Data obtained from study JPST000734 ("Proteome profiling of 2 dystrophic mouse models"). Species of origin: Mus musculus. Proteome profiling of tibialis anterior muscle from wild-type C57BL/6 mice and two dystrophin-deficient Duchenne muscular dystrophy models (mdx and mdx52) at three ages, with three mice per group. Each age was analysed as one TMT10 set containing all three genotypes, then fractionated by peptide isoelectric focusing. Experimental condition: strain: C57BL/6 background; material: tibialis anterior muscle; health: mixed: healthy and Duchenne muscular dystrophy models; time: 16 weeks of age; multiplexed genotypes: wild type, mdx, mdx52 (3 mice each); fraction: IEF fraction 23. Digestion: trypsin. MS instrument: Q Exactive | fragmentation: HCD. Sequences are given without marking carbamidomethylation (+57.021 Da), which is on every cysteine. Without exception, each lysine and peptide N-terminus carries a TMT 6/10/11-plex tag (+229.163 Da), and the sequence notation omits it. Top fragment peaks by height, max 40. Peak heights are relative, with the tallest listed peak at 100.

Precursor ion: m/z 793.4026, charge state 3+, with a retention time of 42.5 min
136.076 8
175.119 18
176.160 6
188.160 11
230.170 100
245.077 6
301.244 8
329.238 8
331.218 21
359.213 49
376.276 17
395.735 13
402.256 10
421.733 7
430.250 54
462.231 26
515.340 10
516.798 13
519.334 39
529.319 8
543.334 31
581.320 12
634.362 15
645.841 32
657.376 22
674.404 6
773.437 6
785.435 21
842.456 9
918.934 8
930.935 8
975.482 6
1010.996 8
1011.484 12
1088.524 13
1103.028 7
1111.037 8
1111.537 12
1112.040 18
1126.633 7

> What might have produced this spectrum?
EAINQGMDEELERDE[Methyl]K
Match confidence: 0.90
Also possible: -

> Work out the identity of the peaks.
230.17 -> intact tag, 245.08 -> int(DE), 331.22 -> a1, 359.21 -> b1, 376.28 -> y1, 395.74 -> y4²⁺, 402.26 -> a2, 430.25 -> b2, 515.34 -> a3, 516.80 -> y6²⁺, 519.33 -> y2, 543.33 -> b3, 581.32 -> y7²⁺, 634.36 -> y3, 645.84 -> y8²⁺, 657.38 -> b4, 773.44 -> y4-NH3, 785.44 -> b5, 842.46 -> b6, 1088.52 -> b8

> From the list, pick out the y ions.
y1, y2, y3, y4, y6, y7 and y8.

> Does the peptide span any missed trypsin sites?
1, C-terminal to R13.

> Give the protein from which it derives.
Pyruvate dehydrogenase E1 component subunit beta, mitochondrial (Pdhb, Q9D051), residues 37 to 52.

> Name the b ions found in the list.
b1, b2, b3, b4, b5, b6 and b8.